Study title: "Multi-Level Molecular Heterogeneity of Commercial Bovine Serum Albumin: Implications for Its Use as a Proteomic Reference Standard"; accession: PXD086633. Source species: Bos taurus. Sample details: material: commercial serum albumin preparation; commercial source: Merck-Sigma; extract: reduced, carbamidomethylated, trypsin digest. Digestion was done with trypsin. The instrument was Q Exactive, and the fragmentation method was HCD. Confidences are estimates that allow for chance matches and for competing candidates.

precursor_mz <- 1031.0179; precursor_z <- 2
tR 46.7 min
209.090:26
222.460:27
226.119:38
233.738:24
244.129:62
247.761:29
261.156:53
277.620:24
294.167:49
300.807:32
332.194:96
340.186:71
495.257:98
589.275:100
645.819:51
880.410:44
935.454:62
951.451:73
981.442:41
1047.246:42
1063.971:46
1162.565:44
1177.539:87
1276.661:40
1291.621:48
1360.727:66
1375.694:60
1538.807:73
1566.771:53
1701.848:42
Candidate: RHP(ox)YFYAPELLYYANK, 0.70
Interpreted peaks:
261.156	y2
332.194	y3
495.257	y4
294.167	b2
880.410	b6
951.451	b7
1177.539	b9
589.275	b9^2
645.819	b10^2
1566.771	b12
244.129	y2-NH3
340.186	internal-PEL